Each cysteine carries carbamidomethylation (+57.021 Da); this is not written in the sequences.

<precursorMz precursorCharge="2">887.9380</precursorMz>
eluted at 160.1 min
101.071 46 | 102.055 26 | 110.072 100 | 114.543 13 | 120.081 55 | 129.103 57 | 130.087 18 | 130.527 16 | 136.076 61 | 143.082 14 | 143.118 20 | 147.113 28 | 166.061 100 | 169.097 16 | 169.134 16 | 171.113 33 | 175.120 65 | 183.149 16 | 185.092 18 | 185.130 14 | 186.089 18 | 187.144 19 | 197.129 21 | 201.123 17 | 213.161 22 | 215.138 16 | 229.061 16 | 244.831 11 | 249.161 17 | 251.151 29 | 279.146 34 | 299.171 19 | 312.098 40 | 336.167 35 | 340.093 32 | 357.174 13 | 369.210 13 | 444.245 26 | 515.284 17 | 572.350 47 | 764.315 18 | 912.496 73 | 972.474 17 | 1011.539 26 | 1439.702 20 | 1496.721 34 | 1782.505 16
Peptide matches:
#1 [Formyl]-HLGPDTDVPAGDIGVGAR (40%)
#2 something else (60%)
Precursor neutral mass: 1773.861 Da
Peak labels:
- y1, 175.120
- y6, 572.350
- y10, 912.496
- y11, 1011.539
- y15, 1439.702
- y16, 1496.721
- b1, 166.061
- b2, 279.146
- b3, 336.167
- b7, 764.315
- a2, 251.151
- int LG-CO, 143.118
- int PA, 169.097
- int VP-CO, 169.134
- int LG, 171.113
- int VP, 197.129
- int AGDI, 357.174
- immonium H, 110.072

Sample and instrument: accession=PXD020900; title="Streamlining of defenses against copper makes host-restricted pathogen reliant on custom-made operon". Sample: Bordetella bronchiseptica. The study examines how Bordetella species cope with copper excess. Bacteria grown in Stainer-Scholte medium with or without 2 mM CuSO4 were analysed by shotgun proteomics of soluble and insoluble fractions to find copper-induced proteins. Recorded for this sample: material: cells; medium: Stainer-Scholte medium. Digestion: trypsin. The mass spectrometer was Q Exactive.